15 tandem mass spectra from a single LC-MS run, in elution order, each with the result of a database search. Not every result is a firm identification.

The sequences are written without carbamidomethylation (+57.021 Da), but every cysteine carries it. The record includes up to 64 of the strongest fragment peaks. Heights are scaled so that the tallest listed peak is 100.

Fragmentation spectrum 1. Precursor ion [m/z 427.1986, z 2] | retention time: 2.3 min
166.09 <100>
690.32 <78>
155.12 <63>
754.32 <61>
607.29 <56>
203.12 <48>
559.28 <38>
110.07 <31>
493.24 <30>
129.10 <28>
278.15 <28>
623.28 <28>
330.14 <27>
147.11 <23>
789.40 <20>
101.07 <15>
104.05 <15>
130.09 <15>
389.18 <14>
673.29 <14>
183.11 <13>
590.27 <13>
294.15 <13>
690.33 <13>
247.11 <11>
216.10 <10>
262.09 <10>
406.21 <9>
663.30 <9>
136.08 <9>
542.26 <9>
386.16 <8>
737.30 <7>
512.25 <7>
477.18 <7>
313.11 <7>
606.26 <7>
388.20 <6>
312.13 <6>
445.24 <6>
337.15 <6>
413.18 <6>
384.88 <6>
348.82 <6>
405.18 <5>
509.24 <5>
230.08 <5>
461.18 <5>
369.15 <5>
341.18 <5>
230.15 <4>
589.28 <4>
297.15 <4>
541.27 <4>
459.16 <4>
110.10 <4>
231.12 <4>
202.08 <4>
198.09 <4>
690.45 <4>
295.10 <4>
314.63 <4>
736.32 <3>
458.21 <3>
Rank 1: VM(ox)NSQMK, 99%
Theoretical neutral mass: 852.3834 Da | Cleavages seen: 6 of 6 | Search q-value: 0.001
Interpreted peaks: imm(Q) (101.07), imm(M) (104.05), y1-H2O (129.10), y1-NH3 (130.09), y1 (147.11), b2-CH4SO (183.11), b2 (247.11), y2 (278.15), b3-CH4SO (297.15), int. NSQ-H2O (312.13), int. NSQ (330.14), y6-NH3 2+ (369.15), y3-H2O (388.20), y3-NH3 (389.18), y3 (406.21), int. NSQM (461.18), int. M(ox)NSQ (477.18), y4 (493.24), y5-H2O (589.28), y5 (607.29), y6-CH4SO (690.32), y6-H2O (736.32), y6-NH3 (737.30), y6 (754.32)

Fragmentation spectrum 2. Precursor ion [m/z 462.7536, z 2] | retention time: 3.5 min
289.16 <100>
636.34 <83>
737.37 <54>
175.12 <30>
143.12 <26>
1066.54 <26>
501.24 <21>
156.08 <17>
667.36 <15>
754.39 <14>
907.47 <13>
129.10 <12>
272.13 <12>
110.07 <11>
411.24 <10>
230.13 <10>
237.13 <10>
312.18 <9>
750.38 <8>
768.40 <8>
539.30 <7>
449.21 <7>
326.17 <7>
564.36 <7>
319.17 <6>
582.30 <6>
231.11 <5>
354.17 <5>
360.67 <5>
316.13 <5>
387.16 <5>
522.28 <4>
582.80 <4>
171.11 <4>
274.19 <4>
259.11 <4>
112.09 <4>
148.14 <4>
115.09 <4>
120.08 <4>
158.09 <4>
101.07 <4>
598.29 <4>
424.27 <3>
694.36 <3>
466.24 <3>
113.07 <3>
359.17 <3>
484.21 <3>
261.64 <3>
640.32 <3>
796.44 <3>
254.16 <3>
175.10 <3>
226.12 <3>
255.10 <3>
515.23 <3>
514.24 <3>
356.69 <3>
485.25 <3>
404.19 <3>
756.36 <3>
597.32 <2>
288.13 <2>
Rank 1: GLPRPDNR, 99%
Theoretical neutral mass: 923.4937 Da | Cleavages seen: 4 of 7 | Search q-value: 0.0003
Interpreted peaks: imm(R-NH3) (112.09), a2 (143.12), y1-NH3 (158.09), b2 (171.11), y1 (175.12), int. PR (254.16), y2-NH3 (272.13), y2 (289.16), y3-NH3 (387.16), b4 (424.27), int. PRPD (466.24), y4-NH3 (484.21), y4 (501.24), b6 (636.34), y5-NH3 (640.32), y6-NH3 (737.37), b7 (750.38), y6 (754.39)

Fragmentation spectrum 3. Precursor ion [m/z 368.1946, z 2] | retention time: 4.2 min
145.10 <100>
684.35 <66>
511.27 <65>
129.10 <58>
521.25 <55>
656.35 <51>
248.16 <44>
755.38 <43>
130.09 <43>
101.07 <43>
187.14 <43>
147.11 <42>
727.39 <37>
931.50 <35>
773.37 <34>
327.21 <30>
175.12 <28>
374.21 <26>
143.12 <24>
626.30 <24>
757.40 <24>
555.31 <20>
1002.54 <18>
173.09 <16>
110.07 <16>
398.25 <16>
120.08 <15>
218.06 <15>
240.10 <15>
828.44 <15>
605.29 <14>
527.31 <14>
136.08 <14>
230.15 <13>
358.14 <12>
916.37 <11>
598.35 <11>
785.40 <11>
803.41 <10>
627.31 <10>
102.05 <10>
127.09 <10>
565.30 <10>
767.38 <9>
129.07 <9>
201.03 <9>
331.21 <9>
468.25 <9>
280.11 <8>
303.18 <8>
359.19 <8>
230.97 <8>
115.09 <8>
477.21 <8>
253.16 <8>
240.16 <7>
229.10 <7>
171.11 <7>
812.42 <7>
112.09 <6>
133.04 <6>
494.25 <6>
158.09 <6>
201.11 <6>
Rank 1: TLSGMAR, 90%
Theoretical neutral mass: 734.3745 Da | Cleavages seen: 3 of 6 | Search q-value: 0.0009
Interpreted peaks: imm(R-NH3) (112.09), y1-NH3 (158.09), y1 (175.12), a2 (187.14), b4 (359.19), y5 (521.25)

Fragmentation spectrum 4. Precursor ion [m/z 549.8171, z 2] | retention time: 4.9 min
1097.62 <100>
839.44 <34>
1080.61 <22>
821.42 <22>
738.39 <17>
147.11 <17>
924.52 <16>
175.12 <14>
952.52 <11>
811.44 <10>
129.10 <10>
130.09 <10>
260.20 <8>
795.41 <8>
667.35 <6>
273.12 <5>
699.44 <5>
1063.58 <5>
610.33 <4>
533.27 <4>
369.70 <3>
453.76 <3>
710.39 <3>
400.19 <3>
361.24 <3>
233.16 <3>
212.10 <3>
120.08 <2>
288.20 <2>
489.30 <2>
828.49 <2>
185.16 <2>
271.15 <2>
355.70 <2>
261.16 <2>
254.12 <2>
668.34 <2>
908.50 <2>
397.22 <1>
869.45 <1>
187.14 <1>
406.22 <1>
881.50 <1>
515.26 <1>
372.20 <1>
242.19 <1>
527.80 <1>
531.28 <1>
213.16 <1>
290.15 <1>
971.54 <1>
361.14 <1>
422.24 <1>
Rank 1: NREPLGATIK, 99%
Theoretical neutral mass: 1097.6193 Da | Cleavages seen: 7 of 9 | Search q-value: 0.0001
Interpreted peaks: y1-H2O (129.10), y1-NH3 (130.09), y1 (147.11), y2-H2O (242.19), b2-NH3 (254.12), y2 (260.20), b2 (271.15), y3 (361.24), b7 2+ (369.70), a3 (372.20), b3 (400.19), y5 (489.30), b5 (610.33), b6 (667.35), y7 (699.44), a7 (710.39), b7 (738.39), a8 (811.44), b8-H2O (821.42), y8 (828.49), b8 (839.44), a9 (924.52), b9 (952.52)

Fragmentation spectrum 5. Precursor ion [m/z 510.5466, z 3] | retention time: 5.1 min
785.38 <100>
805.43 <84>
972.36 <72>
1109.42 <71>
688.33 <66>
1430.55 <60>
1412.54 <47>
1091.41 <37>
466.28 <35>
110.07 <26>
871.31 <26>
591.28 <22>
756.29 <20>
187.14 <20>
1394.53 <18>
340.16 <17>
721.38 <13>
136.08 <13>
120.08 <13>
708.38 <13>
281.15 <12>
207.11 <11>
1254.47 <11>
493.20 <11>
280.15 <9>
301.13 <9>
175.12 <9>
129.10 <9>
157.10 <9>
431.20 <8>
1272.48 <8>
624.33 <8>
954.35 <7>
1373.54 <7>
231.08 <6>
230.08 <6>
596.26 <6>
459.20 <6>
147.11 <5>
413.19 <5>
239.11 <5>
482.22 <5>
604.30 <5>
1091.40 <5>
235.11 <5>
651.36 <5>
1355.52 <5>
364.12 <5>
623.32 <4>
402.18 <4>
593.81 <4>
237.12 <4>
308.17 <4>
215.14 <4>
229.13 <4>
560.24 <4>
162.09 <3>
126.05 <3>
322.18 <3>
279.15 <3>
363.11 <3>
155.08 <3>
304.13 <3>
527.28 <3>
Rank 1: VGTYHTDCNCFR, 99%
Theoretical neutral mass: 1528.6187 Da | Cleavages seen: 11 of 11 | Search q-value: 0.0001
Interpreted peaks: imm(H) (110.07), imm(F) (120.08), a2 (129.10), imm(Y) (136.08), b2 (157.10), y1 (175.12), int. HT (239.11), int. YH (301.13), y2 (322.18), int. TYH (402.18), int. GTYH (459.20), y3 (482.22), y4 (596.26), y5 (756.29), y6 (871.31), y7-H2O (954.35), y7 (972.36), y8-H2O (1091.41), y8 (1109.42), y9-H2O (1254.47), y9 (1272.48), b11 (1355.52), y10 (1373.54), y11-H2O (1412.54), y11 (1430.55)

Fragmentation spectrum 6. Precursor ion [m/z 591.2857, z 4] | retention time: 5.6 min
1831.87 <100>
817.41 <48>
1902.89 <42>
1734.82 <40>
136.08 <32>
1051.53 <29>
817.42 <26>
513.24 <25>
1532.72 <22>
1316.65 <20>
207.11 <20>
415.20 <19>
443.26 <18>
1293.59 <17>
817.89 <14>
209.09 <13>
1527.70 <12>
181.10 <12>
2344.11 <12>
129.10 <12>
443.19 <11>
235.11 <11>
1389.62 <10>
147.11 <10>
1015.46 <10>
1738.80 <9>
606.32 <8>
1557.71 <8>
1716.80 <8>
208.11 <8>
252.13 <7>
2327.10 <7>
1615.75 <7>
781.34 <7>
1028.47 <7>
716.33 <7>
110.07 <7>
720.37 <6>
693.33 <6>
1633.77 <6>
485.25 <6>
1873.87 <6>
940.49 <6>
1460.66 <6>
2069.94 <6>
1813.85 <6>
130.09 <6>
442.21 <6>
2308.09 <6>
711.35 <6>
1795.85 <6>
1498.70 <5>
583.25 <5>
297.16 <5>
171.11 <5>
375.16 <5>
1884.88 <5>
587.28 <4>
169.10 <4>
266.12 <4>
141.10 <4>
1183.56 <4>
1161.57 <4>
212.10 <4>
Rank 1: QPAYAPTTTDHQPHPNYPAQK, 99%
Theoretical neutral mass: 2361.1138 Da | Cleavages seen: 13 of 20 | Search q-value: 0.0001
Interpreted peaks: imm(H) (110.07), y1-H2O (129.10), y1-NH3 (130.09), imm(Y) (136.08), int. PA-CO (141.10), y1 (147.11), int. PA (169.10), int. AY-CO (207.11), b2-H2O (208.11), b2-NH3 (209.09), int. PN (212.10), int. AY (235.11), int. HQ (266.12), b3 (297.16), int. PNY (375.16), b4-H2O (442.21), b4-NH3 (443.19), y4 (443.26), b5-H2O (513.24), y5 (606.32), b7-H2O (711.35), y12 2+ (716.33), y6 (720.37), y7 (817.42), b10-H2O (1028.47), y9 (1051.53), b12-H2O (1293.59), y11 (1316.65), b14-H2O (1527.70), y13 (1532.72), y14-H2O (1615.75), y14 (1633.77), y15-H2O (1716.80), y15 (1734.82), b16-H2O (1738.80), y16-H2O (1813.85), y16 (1831.87), b19-H2O (2069.94)

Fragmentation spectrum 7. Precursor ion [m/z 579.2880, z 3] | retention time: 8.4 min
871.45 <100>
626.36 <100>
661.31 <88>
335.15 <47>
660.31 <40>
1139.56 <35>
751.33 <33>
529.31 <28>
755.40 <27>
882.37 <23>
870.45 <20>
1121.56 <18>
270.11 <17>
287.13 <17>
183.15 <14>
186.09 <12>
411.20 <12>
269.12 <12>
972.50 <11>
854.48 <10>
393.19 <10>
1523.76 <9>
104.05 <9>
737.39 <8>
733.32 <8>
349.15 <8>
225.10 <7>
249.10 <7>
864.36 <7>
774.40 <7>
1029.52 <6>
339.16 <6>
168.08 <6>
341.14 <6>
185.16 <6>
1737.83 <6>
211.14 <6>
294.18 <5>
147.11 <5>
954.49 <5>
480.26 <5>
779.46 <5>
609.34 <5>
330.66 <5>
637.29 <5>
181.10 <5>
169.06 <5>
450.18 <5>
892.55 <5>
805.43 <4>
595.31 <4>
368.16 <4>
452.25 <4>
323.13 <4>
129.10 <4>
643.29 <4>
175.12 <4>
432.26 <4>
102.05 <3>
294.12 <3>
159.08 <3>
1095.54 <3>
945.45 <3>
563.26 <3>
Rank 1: SHSVPENMVEPPLSGR, 99%
Theoretical neutral mass: 1734.8359 Da | Cleavages seen: 10 of 15 | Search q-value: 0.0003
Interpreted peaks: imm(E) (102.05), imm(M) (104.05), y1 (175.12), b2 (225.10), b3-H2O (294.12), int. PEN-H2O (323.13), int. PEN (341.14), b4-H2O (393.19), b4 (411.20), y4 (432.26), int. PPLSG (452.25), y5 (529.31), y6-NH3 (609.34), y6 (626.36), b6 (637.29), y7-H2O (737.39), b7 (751.33), y7 (755.40), b8-H2O (864.36), b8 (882.37)
Probably mixed in: QGTPLPIDCR/2 at m/z 578.79, with b2 (186.09), b3 (287.13), y2 (335.15), y3 (450.18), y4 (563.26), y5 (660.31), y7 (870.45)

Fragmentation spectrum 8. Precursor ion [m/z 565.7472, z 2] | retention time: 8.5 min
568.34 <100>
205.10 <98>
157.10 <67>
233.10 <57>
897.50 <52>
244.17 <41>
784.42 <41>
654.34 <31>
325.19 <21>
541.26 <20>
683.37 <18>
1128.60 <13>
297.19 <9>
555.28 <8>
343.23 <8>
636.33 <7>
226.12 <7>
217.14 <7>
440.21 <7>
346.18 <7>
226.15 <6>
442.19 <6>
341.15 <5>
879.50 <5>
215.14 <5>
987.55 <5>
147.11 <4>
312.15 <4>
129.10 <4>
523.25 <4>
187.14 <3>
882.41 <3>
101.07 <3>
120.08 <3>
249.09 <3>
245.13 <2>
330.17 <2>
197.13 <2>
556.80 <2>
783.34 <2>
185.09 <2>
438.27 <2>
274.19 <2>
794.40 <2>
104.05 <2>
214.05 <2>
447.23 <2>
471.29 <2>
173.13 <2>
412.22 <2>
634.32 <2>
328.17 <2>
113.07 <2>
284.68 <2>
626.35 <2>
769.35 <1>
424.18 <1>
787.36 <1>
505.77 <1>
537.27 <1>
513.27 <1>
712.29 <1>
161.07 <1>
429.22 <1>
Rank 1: TMVAFDM(ox)DGK, 45% / TM(ox)VAFDMDGK, 15%
The site of the modification is ambiguous.
Interpreted peaks for the first candidate: imm(M) (104.05), imm(F) (120.08), y1-H2O (129.10), y1 (147.11), a2 (205.10), b2 (233.10)
Probably mixed in: TMLTDPGAVPK/2 at m/z 565.30, with y2 (244.17), y3 (343.23), b3 (346.18), b4 (447.23), y5 (471.29), y6 (568.34), y7 (683.37), y8 (784.42), y9 (897.50)

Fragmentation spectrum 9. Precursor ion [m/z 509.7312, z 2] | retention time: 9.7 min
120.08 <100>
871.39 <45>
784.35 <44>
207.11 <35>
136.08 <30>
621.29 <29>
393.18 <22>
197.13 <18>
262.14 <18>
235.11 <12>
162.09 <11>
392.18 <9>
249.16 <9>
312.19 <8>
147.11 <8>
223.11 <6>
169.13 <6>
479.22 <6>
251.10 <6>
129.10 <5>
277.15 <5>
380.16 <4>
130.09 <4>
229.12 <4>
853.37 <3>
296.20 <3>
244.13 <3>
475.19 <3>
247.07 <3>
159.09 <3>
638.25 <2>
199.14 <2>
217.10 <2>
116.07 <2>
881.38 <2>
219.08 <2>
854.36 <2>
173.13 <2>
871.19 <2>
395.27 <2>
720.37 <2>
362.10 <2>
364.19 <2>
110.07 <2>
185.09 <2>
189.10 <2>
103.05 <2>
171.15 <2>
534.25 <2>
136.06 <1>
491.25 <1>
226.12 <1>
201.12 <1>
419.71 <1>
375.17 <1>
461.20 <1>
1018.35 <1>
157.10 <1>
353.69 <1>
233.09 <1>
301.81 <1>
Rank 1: FSYIDMDK, 99%
Theoretical neutral mass: 1017.4477 Da | Cleavages seen: 6 of 7 | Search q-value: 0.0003
Interpreted peaks: imm(F) (120.08), y1-H2O (129.10), y1-NH3 (130.09), imm(Y) (136.08), y1 (147.11), int. ID-CO (201.12), a2 (207.11), b2-H2O (217.10), int. DM-CO (219.08), int. SY-CO (223.11), int. ID (229.12), int. SY-H2O (233.09), b2 (235.11), y2-H2O (244.13), int. DM (247.07), int. YI-CO (249.16), int. SY (251.10), y2 (262.14), int. YI (277.15), int. DMD (362.10), int. SYI (364.19), y3-H2O (375.17), b3-H2O (380.16), int. YID (392.18), y3 (393.18), int. IDMD (475.19), int. SYID (479.22), y5 (621.29), y6 (784.35), y7-H2O (853.37), y7-NH3 (854.36), y7 (871.39)

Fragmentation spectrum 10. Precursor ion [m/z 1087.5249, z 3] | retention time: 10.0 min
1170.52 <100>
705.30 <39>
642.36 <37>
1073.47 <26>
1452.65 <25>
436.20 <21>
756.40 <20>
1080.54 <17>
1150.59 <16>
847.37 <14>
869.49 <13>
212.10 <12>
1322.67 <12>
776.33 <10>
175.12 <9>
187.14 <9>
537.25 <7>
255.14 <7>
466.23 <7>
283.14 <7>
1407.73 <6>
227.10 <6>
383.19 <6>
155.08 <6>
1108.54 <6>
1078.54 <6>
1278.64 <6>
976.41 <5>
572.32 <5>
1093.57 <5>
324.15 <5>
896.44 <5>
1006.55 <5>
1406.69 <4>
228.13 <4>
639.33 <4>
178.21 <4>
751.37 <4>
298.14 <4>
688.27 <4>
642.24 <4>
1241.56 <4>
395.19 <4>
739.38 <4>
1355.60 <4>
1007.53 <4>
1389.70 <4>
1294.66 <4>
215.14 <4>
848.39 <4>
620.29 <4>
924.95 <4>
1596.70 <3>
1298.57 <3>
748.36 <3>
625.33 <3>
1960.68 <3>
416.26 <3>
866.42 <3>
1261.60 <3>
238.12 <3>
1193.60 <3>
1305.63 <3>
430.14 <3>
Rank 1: TLSGGRPGAGPELELGTAGSPGGAPPEAAPGDCTR, 99%
Theoretical neutral mass: 3259.5528 Da | Cleavages seen: 17 of 34 | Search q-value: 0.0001
Interpreted peaks: int. PG (155.08), y1 (175.12), a2 (187.14), int. PGG (212.10), b2 (215.14), int. PE (227.10), int. PGAG (283.14), int. PEA (298.14), int. PPE (324.15), int. APPE (395.19), int. PGDC (430.14), y3 (436.20), int. PPEAA (466.23), b6 (572.32), y6-NH3 (688.27), y6 (705.30), y7 (776.33), y8 (847.37), b20-NH3 2+ (896.44), y9 (976.41), y10 (1073.47), b12 (1080.54), y11 (1170.52), y12 (1241.56), b29 2+ (1278.64), y13 (1298.57), b14-NH3 (1305.63), b14 (1322.67), y14 (1355.60), y15 (1452.65), y17 (1596.70)

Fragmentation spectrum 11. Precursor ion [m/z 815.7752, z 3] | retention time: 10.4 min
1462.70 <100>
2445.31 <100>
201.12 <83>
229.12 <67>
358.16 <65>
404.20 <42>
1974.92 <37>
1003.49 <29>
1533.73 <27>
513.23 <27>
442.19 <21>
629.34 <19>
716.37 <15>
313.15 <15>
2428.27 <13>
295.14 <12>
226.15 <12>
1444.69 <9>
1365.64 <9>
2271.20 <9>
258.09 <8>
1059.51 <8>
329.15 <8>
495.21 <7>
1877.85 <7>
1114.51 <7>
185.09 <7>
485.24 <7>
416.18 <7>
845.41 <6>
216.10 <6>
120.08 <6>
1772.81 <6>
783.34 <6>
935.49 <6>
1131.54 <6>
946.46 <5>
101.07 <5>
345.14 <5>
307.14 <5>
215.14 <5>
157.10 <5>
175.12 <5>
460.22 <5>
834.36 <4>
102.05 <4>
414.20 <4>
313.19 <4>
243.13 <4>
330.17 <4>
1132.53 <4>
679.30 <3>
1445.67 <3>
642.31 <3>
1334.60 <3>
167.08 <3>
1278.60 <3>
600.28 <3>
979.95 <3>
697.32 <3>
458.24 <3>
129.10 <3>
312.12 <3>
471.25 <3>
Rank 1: REQEVPPVIITETPLREPADR, 60%
Interpreted peaks: imm(Q) (101.07), imm(E) (102.05), y1 (175.12), b5-NH3 2+ (313.15), y4 (458.24), b5 (642.31), b8 (935.49), b20 (2271.20), parent (2445.31)

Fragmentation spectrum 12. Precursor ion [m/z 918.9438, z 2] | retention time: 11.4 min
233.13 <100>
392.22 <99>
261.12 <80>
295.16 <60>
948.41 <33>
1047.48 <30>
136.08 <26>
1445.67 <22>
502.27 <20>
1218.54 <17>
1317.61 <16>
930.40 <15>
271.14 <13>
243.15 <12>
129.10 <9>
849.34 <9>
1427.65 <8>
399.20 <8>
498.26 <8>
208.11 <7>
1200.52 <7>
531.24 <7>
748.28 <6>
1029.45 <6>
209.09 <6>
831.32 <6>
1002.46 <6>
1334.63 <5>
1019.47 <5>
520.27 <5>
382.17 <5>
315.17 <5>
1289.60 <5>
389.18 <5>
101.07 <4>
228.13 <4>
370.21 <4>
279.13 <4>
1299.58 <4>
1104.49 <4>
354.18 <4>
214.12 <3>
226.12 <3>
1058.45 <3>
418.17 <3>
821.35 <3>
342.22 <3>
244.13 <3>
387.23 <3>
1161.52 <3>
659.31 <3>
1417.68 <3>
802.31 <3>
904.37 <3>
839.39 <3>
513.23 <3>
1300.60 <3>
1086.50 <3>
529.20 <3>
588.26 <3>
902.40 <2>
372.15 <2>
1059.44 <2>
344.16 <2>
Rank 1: KDASEGCTVVGGGVQPYL, 99%
Theoretical neutral mass: 1835.8724 Da | Cleavages seen: 14 of 17 | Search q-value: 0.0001
Interpreted peaks: imm(Q) (101.07), imm(Y) (136.08), int. VGG (214.12), b2-H2O (226.12), int. VQ (228.13), int. PY-CO (233.13), b2 (244.13), int. PY (261.12), int. VGGG (271.14), y2 (295.16), b3 (315.17), int. QPY (389.18), y3 (392.22), int. GCTV (418.17), y4-H2O (502.27), b5-H2O (513.23), y4 (520.27), b5 (531.24), b6 (588.26), b14 2+ (659.31), b7 (748.28), a8 (821.35), b8-H2O (831.32), b8 (849.34), b9-H2O (930.40), b9 (948.41), b10-H2O (1029.45), b10 (1047.48), b11-H2O (1086.50), b11 (1104.49), b12 (1161.52), b13-H2O (1200.52), b13 (1218.54), b14 (1317.61), y14-H2O (1417.68), b15-H2O (1427.65), b15 (1445.67)

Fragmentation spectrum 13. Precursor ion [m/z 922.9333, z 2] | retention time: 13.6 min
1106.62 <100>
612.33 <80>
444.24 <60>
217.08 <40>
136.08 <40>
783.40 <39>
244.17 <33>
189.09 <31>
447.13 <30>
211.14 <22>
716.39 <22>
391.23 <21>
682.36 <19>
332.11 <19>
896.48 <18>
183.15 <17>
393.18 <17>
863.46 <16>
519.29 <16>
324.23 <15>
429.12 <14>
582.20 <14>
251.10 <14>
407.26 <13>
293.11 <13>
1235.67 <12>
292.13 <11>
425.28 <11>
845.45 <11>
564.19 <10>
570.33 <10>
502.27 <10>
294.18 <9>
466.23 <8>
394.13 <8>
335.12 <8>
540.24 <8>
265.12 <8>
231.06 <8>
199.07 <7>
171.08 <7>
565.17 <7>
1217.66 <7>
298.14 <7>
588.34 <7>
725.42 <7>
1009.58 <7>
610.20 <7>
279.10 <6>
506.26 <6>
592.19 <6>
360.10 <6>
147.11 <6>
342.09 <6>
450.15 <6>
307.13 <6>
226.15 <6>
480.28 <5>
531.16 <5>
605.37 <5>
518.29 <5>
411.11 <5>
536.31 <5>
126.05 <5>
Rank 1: SEDDYEPIITYQFPK, 99%
Theoretical neutral mass: 1843.8516 Da | Cleavages seen: 13 of 14 | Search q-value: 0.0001
Interpreted peaks: imm(Y) (136.08), y1 (147.11), int. PI-CO (183.15), a2 (189.09), b2-H2O (199.07), int. PI (211.14), b2 (217.08), y2-H2O (226.15), int. DD (231.06), y2 (244.17), int. DY-CO (251.10), int. TY (265.12), int. DY (279.10), int. YQ (292.13), int. YE (293.11), int. PII (324.23), b3 (332.11), int. EDD-H2O (342.09), int. EDD (360.10), y3 (391.23), int. TYQ (393.18), int. DDY (394.13), int. PIIT (425.28), b4-H2O (429.12), b4 (447.13), y4-NH3 (502.27), int. ITYQ (506.26), y4 (519.29), int. TYQF (540.24), a5 (582.20), int. PIITY (588.34), b5-H2O (592.19), b5 (610.20), y5 (682.36), int. PIITYQ (716.39), y6 (783.40), y7 (896.48), y8 (1009.58), y9 (1106.62), y10-H2O (1217.66), y10 (1235.67)

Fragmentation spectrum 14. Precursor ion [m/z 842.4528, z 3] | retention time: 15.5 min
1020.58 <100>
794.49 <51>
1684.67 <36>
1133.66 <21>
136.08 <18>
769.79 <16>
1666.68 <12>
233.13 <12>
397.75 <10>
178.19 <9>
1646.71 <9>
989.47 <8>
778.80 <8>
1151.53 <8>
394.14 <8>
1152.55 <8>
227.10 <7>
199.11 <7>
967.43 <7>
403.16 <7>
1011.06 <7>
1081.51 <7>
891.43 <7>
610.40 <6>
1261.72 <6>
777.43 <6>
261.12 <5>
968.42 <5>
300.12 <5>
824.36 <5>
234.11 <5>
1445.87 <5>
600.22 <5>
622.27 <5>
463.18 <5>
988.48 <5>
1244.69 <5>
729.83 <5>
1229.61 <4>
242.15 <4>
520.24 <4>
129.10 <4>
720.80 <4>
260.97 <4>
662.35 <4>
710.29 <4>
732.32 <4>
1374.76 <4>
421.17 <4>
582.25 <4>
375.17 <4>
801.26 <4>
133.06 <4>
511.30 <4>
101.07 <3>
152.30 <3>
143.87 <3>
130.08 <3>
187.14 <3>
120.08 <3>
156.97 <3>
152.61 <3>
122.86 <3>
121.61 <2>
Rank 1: YPPFPSDYLALQLPEPSPLRPK, 90%
Theoretical neutral mass: 2524.3366 Da | Cleavages seen: 10 of 21 | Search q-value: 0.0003
Interpreted peaks: imm(Q) (101.07), imm(F) (120.08), y1-H2O (129.10), y1-NH3 (130.08), imm(Y) (136.08), int. PE-CO (199.11), int. PE (227.10), a2 (233.13), int. LQ (242.15), b2 (261.12), int. PSD (300.12), y7 2+ (397.75), int. PSDY (463.18), y5 (610.40), y7 (794.49), b8 (967.43), y18 2+ (1011.06), y9 (1020.58), y10 (1133.66), b10 (1151.53), y11-NH3 (1244.69), y11 (1261.72), y13 (1445.87)

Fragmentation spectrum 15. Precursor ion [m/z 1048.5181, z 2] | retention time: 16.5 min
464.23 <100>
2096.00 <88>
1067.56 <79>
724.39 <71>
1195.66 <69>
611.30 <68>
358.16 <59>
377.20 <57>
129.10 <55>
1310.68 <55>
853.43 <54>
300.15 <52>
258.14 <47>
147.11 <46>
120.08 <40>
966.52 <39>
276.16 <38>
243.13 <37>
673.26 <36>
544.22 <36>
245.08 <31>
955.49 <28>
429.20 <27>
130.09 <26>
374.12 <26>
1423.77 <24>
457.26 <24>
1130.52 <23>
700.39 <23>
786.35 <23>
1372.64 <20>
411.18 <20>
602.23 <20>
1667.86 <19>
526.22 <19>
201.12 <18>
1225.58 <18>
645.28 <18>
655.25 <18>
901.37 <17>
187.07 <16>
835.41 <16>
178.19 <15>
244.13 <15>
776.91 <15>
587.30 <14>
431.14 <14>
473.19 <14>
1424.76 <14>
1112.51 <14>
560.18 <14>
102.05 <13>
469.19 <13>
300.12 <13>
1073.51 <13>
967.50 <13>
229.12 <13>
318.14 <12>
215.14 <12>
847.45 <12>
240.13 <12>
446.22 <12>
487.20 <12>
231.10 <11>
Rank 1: ADIEDELDKTIELFSTEK, 99%
Theoretical neutral mass: 2095.0209 Da | Cleavages seen: 16 of 17 | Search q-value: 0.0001
Interpreted peaks: imm(E) (102.05), imm(F) (120.08), y1-H2O (129.10), y1-NH3 (130.09), y1 (147.11), b2 (187.07), int. DI-CO (201.12), int. TI (215.14), int. DI (229.12), int. TE (231.10), int. IE (243.13), int. DK (244.13), int. ED (245.08), y2-H2O (258.14), y2 (276.16), b3 (300.15), int. DIE (358.16), int. EDE (374.12), y3 (377.20), b4-H2O (411.18), b4 (429.20), y4-H2O (446.22), int. TIEL (457.26), y4 (464.23), int. DIED (473.19), int. IEDE (487.20), b5-H2O (526.22), b5 (544.22), y5 (611.30), a6 (645.28), b6-H2O (655.25), b6 (673.26), y6 (724.39), y13 2+ (776.91), b7 (786.35), y7-H2O (835.41), y7 (853.43), b8 (901.37), y16 2+ (955.49), y8 (966.52), y9 (1067.56), b10-H2O (1112.51), b10 (1130.52), y10 (1195.66), b11-H2O (1225.58), y11 (1310.68), b12 (1372.64), y12 (1423.77), y14 (1667.86)

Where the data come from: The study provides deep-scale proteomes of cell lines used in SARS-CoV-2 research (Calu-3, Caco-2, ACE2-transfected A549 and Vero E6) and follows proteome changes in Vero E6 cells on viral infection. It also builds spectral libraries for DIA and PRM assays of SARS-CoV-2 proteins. Protease used: trypsin. The data come from Orbitrap Fusion Lumos.